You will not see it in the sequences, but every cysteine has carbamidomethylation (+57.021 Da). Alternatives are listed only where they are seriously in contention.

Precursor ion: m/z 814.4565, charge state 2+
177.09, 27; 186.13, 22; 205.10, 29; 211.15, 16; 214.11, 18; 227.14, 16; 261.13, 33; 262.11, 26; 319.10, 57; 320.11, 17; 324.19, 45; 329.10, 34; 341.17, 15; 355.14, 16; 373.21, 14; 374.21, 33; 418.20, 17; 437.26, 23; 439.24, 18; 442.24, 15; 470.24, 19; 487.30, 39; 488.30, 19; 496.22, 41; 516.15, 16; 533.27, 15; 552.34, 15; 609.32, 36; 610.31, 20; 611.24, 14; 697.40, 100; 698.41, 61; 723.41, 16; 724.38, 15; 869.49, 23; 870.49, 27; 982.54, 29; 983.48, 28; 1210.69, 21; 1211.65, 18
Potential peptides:
#1 GFNVDIIGDPLLLNK, confident
Modified residues: none
Chemical formula: C75H122N18O22
Theoretical neutral mass: 1626.8981 Da
Precursor error: +0.2 ppm
Intensity explained: 45%
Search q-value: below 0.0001
Source protein: Glycoside hydrolase family 42 N-terminal domain-containing protein (Tery_4433, Q10WF4)
Position in protein: 1008-1022
Protein's organism: Trichodesmium erythraeum
Ion assignments: 177.09 = a(2), 205.10 = b(2), 261.13 = y(2), 319.10 = b(3), 374.21 = y(3), 418.20 = b(4), 470.24 = y(4)-NH3, 487.30 = y(4), 516.15 = b(5)-NH3, 533.27 = b(5), 697.40 = y(6), 869.49 = y(8), 982.54 = y(9), 1210.69 = y(11), 1211.65 = y(11) M+1

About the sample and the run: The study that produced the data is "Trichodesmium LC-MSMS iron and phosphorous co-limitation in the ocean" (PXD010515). Species sampled: Trichodesmium erythraeum IMS101. The sample: strain: IMS101. Digested with trypsin. Mass spectrometer used: Orbitrap Fusion. Low-resolution MS/MS; allow 0.5 m/z on fragment masses.